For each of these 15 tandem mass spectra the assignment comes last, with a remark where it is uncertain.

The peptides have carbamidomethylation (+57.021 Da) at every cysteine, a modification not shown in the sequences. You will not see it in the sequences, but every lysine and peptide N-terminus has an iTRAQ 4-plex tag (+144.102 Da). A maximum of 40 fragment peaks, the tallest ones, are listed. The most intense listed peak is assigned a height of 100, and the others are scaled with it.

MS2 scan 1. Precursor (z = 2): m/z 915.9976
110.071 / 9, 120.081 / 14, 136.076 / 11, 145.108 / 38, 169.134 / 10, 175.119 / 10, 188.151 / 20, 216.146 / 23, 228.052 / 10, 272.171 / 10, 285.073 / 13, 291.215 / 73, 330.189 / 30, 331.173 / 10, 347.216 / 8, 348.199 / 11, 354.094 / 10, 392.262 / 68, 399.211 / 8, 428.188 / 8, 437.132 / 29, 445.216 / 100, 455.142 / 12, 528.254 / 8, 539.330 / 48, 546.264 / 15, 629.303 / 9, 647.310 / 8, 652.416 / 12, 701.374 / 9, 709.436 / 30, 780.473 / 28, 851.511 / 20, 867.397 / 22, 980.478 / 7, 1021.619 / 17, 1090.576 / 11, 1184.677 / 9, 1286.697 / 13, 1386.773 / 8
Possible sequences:
- ANN[Deamidated]TTYGLAAGLFTK (prob. 80%)
- AN[Deamidated]NTTYGLAAGLFTK (prob. 20%)
Same sequence; the site is what is uncertain.
Precursor neutral mass: 1829.981 Da
What each peak is (best match):
  291.215 y1+ +K
  392.262 y2+ +T
  539.330 y3+ +F
  652.416 y4+ +L
  709.436 y5+ +G
  780.473 y6+ +A
  851.511 y7+ +A
  1021.619 y9+ +GL
  1184.677 y10+ +Y
  1386.773 y12+ +TT
  216.146 b1+ +A
  330.189 b2+ +N
  445.216 b3+ +N[Deamidated]
  546.264 b4+ +T
  647.310 b5+ +T
  867.397 b7+ +YG
  980.478 b8+ +L
  428.188 b3-NH3+
  528.254 b4-H2O+
  629.303 b5-H2O+
  188.151 a1+
  120.081 immonium F
  136.076 immonium Y
  145.108 tag ion

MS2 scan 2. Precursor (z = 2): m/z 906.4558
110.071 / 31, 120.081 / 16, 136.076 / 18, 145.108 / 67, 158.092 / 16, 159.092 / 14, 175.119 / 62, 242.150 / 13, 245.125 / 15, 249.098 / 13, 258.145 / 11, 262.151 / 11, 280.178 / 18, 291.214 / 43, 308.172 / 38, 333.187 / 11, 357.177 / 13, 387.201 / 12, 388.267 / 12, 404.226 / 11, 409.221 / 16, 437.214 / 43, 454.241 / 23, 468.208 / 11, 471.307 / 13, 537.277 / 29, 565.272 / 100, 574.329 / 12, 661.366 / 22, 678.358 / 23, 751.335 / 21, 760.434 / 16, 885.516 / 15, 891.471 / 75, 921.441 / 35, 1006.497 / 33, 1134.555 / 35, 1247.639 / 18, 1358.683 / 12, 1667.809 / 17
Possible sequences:
- YEQLQDMVSGLAASR (prob. 99%)
Modifications: only the fixed ones
Molecular formula: C74[13C]3H126N21[15N]O26S
Intensity explained: 77%
Precursor neutral mass: 1810.897 Da
What each peak is:
  175.119 y1+ +R
  262.151 y2+ +S
  333.187 y3+ +A
  404.226 y4+ +A
  574.329 y6+ +GL
  661.366 y7+ +S
  760.434 y8+ +V
  891.471 y9+ +M
  1006.497 y10+ +D
  1134.555 y11+ +Q
  1247.639 y12+ +L
  308.172 b1+ +Y
  437.214 b2+ +E
  565.272 b3+ +Q
  678.358 b4+ +L
  921.441 b6+ +QD
  158.092 y1-NH3+
  245.125 y2-NH3+
  387.201 y4-NH3+
  1358.683 y13-NH3+
  280.178 a1+
  409.221 a2+
  537.277 a3+
  242.150 internal QL
  258.145 internal SGL
  357.177 internal LQD
  136.076 immonium Y
  145.108 tag ion

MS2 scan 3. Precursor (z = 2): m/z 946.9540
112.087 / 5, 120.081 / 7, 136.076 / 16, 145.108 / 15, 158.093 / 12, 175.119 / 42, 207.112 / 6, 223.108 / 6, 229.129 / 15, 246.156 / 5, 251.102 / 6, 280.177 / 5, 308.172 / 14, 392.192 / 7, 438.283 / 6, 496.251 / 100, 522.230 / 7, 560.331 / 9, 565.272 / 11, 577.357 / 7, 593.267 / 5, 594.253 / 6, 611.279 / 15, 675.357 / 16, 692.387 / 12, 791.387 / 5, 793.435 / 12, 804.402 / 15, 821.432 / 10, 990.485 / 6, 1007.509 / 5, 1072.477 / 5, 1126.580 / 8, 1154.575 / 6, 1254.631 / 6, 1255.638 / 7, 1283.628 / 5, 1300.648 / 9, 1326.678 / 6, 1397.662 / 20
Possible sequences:
- YLRDEWFQN[Deamidated]SYAR (prob. 99%)
Modifications: deamidation on N9
Molecular formula: C84[13C]3H121N22[15N]O25
Intensity explained: 86%
Precursor neutral mass: 1891.893 Da
What each peak is:
  175.119 y1+ +R
  246.156 y2+ +A
  496.251 y4+ +SY
  611.279 y5+ +N[Deamidated]
  1072.477 y8+ +WFQ
  308.172 b1+ +Y
  577.357 b3+ +LR
  692.387 b4+ +D
  821.432 b5+ +E
  1007.509 b6+ +W
  1154.575 b7+ +F
  1397.662 b9+ +QN[Deamidated]
  158.093 y1-NH3+
  229.129 y2-NH3+
  392.192 y3-NH3+
  593.267 y5-H2O+
  594.253 y5-NH3+
  560.331 b3-NH3+
  675.357 b4-NH3+
  804.402 b5-NH3+
  990.485 b6-NH3+
  280.177 a1+
  793.435 a5+
  1126.580 a7+
  223.108 internal SY-CO
  251.102 internal SY
  112.087 immonium R-NH3
  120.081 immonium F
  136.076 immonium Y
  145.108 tag ion

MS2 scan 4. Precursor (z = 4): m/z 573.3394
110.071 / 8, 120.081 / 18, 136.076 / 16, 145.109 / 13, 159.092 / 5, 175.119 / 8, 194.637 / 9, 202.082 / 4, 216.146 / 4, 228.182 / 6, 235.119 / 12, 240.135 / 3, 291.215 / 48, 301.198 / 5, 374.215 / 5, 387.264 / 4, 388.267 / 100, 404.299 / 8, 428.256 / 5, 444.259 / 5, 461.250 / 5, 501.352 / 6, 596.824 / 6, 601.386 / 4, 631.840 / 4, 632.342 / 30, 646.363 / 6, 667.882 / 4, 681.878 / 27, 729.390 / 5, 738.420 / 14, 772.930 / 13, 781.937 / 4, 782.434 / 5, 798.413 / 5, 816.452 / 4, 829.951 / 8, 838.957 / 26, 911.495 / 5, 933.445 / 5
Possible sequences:
- ASASSTNLKDVLSNLIPK (prob. 99%)
Modifications: only the fixed ones
Molecular formula: C92[13C]9H176N25[15N]3O31
Intensity explained: 68%
Precursor neutral mass: 2289.328 Da
Specificity: one end was not made by the enzyme
What each peak is:
  291.215 y1+ +K
  388.267 y2+ +P
  194.637 y2++
  501.352 y3+ +I
  216.146 b1+ +A
  374.215 b3+ +SA
  461.250 b4+ +S
  632.342 b10++
  681.878 b11++ +V
  738.420 b12++ +L
  781.937 b13++ +S
  838.957 b14++ +N
  772.930 b13-H2O++
  829.951 b14-H2O++
  202.082 internal SN
  145.109 tag ion
  782.434 b13++ isotope

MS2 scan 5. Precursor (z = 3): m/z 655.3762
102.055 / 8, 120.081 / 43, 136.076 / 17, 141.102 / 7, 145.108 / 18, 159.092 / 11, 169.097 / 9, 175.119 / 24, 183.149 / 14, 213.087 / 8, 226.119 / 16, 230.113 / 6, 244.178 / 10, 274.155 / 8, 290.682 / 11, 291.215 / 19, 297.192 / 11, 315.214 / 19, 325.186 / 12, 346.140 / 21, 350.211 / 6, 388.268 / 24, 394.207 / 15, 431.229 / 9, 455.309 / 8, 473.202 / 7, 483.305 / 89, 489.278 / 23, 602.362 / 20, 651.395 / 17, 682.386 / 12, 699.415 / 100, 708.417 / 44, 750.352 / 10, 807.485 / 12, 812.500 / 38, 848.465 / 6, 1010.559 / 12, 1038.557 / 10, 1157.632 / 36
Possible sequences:
- VAPAPAGVFT[Dehydrated]DIPISNIR (prob. 50%)
- VAPAPAGVFTD[Dehydrated]IPISNIR (prob. 40%)
Same sequence; the site is what is uncertain.
Precursor neutral mass: 1963.107 Da
What each peak is (best match):
  175.119 y1+ +R
  489.278 y4+ +SNI
  602.362 y5+ +I
  699.415 y6+ +P
  350.211 y6++
  812.500 y7+ +I
  1010.559 y9+ +T[Dehydrated]D
  1157.632 y10+ +F
  244.178 b1+ +V
  315.214 b2+ +A
  483.305 b4+ +PA
  651.395 b6+ +PA
  708.417 b7+ +G
  807.485 b8+ +V
  682.386 y6-NH3+
  455.309 a4+
  141.102 internal AP-CO
  169.097 internal AP
  226.119 internal PAG
  325.186 internal PAGV
  346.140 internal FT[Dehydrated]D
  394.207 internal PAPAG
  120.081 immonium F
  145.108 tag ion

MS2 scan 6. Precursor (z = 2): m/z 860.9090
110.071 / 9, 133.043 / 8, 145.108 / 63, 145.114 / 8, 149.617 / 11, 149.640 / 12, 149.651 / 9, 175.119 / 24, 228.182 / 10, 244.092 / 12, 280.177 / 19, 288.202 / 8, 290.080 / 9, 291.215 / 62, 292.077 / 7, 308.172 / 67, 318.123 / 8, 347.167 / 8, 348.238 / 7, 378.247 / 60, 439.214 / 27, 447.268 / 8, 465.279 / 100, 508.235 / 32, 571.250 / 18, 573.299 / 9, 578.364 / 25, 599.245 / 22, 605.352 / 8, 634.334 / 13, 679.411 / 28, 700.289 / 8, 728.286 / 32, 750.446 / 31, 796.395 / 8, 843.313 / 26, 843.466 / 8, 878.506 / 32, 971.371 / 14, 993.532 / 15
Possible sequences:
- YMCEN[Deamidated]QATISSK (prob. 99%)
Modifications: deamidation on N5
Molecular formula: C66[13C]6H117N17[15N]2O25S2
Intensity explained: 78%
Precursor neutral mass: 1719.803 Da
What each peak is:
  291.215 y1+ +K
  378.247 y2+ +S
  465.279 y3+ +S
  578.364 y4+ +I
  679.411 y5+ +T
  750.446 y6+ +A
  878.506 y7+ +Q
  993.532 y8+ +N[Deamidated]
  308.172 b1+ +Y
  439.214 b2+ +M
  599.245 b3+ +C
  728.286 b4+ +E
  843.313 b5+ +N[Deamidated]
  971.371 b6+ +Q
  447.268 y3-H2O+
  280.177 a1+
  571.250 a3+
  700.289 a4+
  244.092 internal N[Deamidated]Q
  290.080 internal CE
  292.077 internal MC
  133.043 immonium C(cam)
  145.108 tag ion

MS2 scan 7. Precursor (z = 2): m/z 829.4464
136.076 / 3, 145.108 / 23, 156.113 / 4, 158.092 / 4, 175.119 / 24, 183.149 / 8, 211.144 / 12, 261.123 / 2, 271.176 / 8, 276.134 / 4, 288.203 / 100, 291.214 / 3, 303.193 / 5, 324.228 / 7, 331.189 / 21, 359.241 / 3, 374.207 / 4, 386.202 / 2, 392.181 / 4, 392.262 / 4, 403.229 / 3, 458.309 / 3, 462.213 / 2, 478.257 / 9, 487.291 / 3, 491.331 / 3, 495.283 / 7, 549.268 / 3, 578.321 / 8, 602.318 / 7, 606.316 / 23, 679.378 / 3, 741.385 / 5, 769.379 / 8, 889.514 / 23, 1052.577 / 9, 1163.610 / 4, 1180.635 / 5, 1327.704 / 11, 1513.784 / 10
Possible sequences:
- WFQYPIIYDIR (prob. 99%)
Modifications: only the fixed ones
Molecular formula: C80[13C]3H116N17[15N]O18
Intensity explained: 90%
Precursor neutral mass: 1656.878 Da
Specificity: one end was not made by the enzyme
What each peak is:
  175.119 y1+ +R
  288.203 y2+ +I
  403.229 y3+ +D
  679.378 y5+ +IY
  889.514 y7+ +PI
  1052.577 y8+ +Y
  1180.635 y9+ +Q
  1327.704 y10+ +F
  331.189 b1+ +W
  478.257 b2+ +F
  606.316 b3+ +Q
  769.379 b4+ +Y
  158.092 y1-NH3+
  271.176 y2-NH3+
  386.202 y3-NH3+
  549.268 y4-NH3+
  1163.610 y9-NH3+
  303.193 a1+
  578.321 a3+
  741.385 a4+
  183.149 internal PI-CO
  211.144 internal PI
  261.123 internal YP
  276.134 internal FQ
  324.228 internal PII
  374.207 internal YPI
  392.181 internal IYD
  487.291 internal YPII
  602.318 internal PIIYD
  136.076 immonium Y
  145.108 tag ion

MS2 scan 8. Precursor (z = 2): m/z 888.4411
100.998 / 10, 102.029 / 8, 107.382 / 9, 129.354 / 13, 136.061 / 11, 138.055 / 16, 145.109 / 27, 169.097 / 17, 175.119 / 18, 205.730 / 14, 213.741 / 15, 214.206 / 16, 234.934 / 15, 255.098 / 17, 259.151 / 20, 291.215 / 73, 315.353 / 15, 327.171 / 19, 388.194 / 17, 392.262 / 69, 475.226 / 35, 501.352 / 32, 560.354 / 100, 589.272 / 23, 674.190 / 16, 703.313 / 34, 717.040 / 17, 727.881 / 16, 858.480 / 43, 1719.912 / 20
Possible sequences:
- NTN[Deamidated]NNQSPSNPATK (prob. 95%)
Modifications: deamidation on N3
Molecular formula: C66[13C]6H118N22[15N]2O28
Intensity explained: 58%
Precursor neutral mass: 1774.868 Da
What each peak is:
  291.215 y1+ +K
  392.262 y2+ +T
  560.354 y4+ +PA
  858.480 y7+ +PSN
  259.151 b1+ +N
  475.226 b3+ +TN[Deamidated]
  589.272 b4+ +N
  703.313 b5+ +N
  169.097 internal PA
  145.109 tag ion

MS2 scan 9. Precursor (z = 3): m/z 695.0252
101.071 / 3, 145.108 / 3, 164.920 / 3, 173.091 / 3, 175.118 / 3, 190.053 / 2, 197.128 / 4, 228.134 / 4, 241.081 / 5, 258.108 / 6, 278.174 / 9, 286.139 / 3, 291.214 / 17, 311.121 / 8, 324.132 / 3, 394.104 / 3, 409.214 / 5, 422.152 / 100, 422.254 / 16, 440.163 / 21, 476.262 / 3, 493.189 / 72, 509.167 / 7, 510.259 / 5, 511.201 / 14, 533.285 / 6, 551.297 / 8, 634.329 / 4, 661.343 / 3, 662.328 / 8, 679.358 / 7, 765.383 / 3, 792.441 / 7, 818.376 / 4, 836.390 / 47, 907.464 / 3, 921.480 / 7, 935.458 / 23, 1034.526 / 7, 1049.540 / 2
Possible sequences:
- LW[Dioxidation]GTSDVVQEIQEMK (prob. 90%)
Modifications: dioxidation on W2
Molecular formula: C85[13C]6H147N21[15N]2O30S
Intensity explained: 39%
Precursor neutral mass: 2082.054 Da
What each peak is:
  291.214 y1+ +K
  422.254 y2+ +M
  551.297 y3+ +E
  679.358 y4+ +Q
  792.441 y5+ +I
  921.480 y6+ +E
  1049.540 y7+ +Q
  476.262 b2+ +LW[Dioxidation]
  533.285 b3+ +G
  634.329 b4+ +T
  836.390 b6+ +SD
  935.458 b7+ +V
  1034.526 b8+ +V
  661.343 y4-H2O+
  662.328 y4-NH3+
  818.376 b6-H2O+
  907.464 a7+
  101.071 immonium Q
  145.108 tag ion

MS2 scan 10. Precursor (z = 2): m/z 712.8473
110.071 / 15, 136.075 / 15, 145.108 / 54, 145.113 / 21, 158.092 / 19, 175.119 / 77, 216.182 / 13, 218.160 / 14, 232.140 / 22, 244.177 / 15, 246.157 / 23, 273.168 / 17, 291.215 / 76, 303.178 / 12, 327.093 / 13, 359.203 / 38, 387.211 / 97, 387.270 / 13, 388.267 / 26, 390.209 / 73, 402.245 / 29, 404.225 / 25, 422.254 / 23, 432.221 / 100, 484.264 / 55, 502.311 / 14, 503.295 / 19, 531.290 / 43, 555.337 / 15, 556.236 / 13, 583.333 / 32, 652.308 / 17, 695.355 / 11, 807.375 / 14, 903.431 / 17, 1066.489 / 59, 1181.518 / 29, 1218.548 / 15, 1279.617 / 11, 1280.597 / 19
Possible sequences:
- VN[Deamidated]YGNNIDSQR (prob. 99%)
Modifications: deamidation on N2
Molecular formula: C56[13C]3H93N18[15N]O22
Intensity explained: 36%
Precursor neutral mass: 1423.680 Da
What each peak is:
  175.119 y1+ +R
  303.178 y2+ +Q
  390.209 y3+ +S
  903.431 y8+
  1066.489 y9+ +Y
  1181.518 y10+ +N[Deamidated]
  244.177 b1+ +V
  359.203 b2+ +N[Deamidated]
  807.375 b6+
  158.092 y1-NH3+
  216.182 a1+
  136.075 immonium Y
  145.108 tag ion

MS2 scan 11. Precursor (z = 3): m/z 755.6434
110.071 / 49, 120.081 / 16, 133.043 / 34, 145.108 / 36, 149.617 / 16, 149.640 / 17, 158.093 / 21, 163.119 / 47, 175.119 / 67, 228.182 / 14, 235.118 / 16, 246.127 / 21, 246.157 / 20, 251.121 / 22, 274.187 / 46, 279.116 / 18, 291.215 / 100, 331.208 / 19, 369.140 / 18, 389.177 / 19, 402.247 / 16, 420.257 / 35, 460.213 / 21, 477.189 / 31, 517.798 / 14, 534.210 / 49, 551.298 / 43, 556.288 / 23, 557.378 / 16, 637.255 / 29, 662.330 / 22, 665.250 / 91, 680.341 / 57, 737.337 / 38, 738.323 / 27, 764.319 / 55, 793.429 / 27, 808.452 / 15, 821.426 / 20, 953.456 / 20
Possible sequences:
- CGDGMVCSN[Deamidated]GECIEMEK (prob. 95%)
Modifications: deamidation on N9
Molecular formula: C82[13C]6H145N23[15N]2O34S5
Intensity explained: 55%
Precursor neutral mass: 2263.908 Da
What each peak is:
  291.215 y1+ +K
  420.257 y2+ +E
  551.298 y3+ +M
  680.341 y4+ +E
  793.429 y5+ +I
  953.456 y6+ +C
  477.189 b3+ +CGD
  534.210 b4+ +G
  665.250 b5+ +M
  764.319 b6+ +V
  274.187 y1-NH3+
  402.247 y2-H2O+
  662.330 y4-H2O+
  637.255 a5+
  133.043 immonium C(cam)
  145.108 tag ion

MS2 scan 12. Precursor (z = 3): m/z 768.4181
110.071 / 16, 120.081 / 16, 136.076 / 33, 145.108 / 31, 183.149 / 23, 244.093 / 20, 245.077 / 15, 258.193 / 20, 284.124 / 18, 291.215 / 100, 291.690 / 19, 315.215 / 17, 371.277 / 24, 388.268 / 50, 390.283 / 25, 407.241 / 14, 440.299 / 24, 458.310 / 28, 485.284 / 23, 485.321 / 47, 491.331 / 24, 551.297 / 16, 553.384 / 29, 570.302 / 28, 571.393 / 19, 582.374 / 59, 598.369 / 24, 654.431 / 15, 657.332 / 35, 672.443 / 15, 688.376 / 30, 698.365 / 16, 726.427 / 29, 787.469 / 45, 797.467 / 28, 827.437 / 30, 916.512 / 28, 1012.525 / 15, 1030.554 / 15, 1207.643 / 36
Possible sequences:
- GLP[Oxidation]GIAGALGEP[Oxidation]GPLGISGPP[Oxidation]GAR (prob. 35%)
Precursor neutral mass: 2302.232 Da
What each peak is:
  570.302 y6+
  657.332 y7+ +S
  827.437 y9+ +GI
  1207.643 y13+
  315.215 b2+ +GL
  485.284 b4+ +P[Oxidation]G
  598.369 b5+ +I
  726.427 b7+ +AG
  797.467 b8+ +A
  145.108 tag ion

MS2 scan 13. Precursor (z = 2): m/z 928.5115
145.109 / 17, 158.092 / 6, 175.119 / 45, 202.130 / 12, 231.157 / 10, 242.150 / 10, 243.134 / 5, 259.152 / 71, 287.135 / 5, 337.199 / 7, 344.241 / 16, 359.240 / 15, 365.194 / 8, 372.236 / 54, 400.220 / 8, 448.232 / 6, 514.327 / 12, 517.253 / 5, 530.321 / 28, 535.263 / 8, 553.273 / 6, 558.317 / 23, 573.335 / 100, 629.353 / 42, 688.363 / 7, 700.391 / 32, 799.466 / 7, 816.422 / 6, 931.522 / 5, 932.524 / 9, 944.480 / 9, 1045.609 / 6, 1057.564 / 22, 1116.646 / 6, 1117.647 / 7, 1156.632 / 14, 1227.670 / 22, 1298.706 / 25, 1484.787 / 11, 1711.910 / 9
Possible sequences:
- NLWAAVLQQN[Deamidated]GVLER (prob. 99%)
Modifications: deamidation on N10
Molecular formula: C80[13C]3H134N23[15N]O24
Intensity explained: 83%
Precursor neutral mass: 1855.008 Da
What each peak is:
  175.119 y1+ +R
  573.335 y5+
  688.363 y6+ +N[Deamidated]
  816.422 y7+ +Q
  944.480 y8+ +Q
  1057.564 y9+ +L
  1156.632 y10+ +V
  1227.670 y11+ +A
  1298.706 y12+ +A
  1484.787 y13+ +W
  259.152 b1+ +N
  372.236 b2+ +L
  558.317 b3+ +W
  629.353 b4+ +A
  700.391 b5+ +A
  799.466 b6+ +V
  158.092 y1-NH3+
  287.135 y2-NH3+
  400.220 y3-NH3+
  231.157 a1+
  344.241 a2+
  530.321 a3+
  242.150 internal LQ
  243.134 internal LE
  145.109 tag ion

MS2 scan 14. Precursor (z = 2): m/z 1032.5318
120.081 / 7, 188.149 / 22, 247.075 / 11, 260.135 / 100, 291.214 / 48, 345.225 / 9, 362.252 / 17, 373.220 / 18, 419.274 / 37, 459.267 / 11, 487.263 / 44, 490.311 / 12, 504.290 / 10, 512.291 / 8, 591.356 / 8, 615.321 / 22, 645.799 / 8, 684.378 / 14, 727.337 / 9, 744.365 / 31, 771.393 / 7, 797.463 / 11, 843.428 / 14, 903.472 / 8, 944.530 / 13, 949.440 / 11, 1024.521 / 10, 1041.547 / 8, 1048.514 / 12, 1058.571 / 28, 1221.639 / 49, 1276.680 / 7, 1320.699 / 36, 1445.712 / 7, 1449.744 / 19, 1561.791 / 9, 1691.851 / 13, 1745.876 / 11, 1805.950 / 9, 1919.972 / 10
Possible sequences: not identified
Precursor neutral mass: 2063.049 Da

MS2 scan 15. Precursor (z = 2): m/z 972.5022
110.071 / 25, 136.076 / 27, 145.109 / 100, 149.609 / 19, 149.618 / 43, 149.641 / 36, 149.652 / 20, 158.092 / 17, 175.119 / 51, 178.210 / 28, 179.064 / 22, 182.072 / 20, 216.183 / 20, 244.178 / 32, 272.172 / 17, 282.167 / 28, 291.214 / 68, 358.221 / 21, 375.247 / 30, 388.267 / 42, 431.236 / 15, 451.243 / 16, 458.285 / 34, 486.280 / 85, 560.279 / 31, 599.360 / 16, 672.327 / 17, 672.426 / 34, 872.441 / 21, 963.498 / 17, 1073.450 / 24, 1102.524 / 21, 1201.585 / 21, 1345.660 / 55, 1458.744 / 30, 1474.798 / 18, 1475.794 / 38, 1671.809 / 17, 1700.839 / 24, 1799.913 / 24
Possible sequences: unidentified
Precursor neutral mass: 1942.990 Da

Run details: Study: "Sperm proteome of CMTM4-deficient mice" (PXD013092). Organism of origin: Mus musculus. Conditions of this sample: material: sperm; itraq mix: Cmtm4 knockout and wild type. The proteins underwent trypsin digestion. Instrument = Q Exactive.